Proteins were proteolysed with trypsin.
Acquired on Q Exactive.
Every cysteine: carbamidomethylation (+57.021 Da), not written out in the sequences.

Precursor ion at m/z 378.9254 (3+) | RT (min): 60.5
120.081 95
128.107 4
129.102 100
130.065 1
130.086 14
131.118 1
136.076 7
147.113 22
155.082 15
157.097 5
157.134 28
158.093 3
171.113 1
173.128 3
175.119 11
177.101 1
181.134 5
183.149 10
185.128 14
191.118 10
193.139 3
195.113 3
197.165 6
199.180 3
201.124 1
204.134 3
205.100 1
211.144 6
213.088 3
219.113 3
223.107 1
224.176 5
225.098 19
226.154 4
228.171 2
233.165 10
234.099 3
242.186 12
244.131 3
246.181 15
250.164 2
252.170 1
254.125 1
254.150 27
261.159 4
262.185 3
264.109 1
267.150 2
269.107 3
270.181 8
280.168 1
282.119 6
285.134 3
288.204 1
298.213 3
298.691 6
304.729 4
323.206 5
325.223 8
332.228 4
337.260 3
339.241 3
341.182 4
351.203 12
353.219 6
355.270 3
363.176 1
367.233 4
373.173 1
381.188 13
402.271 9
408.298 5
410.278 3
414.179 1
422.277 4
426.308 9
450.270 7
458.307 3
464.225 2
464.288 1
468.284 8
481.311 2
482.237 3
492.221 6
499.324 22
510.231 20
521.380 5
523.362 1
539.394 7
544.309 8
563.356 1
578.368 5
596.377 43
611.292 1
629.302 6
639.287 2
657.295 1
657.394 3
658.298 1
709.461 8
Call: LALKLPPGVVK, probability 99%
Modifications: none
Molecular formula: C55H99N13O12
Calculated mass: 1133.7536 Da
Mass error: +0.7 ppm
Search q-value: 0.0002
Precursor neutral mass: 1133.754 Da
Residues the ladder does not order: L1-A2
What each peak is: 129.10 y1-H2O, 130.09 y1-NH3, 147.11 y1, 157.13 a2, 173.13 y3^2, 185.13 b2, 228.17 y2-H2O, 246.18 y2, 250.16 y5^2, 254.15 PGV internal, 298.21 b3, 298.69 y6^2, 339.24 KLP internal, 351.20 PPGV internal, 353.22 PGVV internal, 355.27 LKL internal, 402.27 y4, 408.30 b4-H2O, 426.31 b4, 450.27 PPGVV internal, 499.32 y5, 521.38 b5-H2O, 539.39 b5, 596.38 y6, 709.46 y7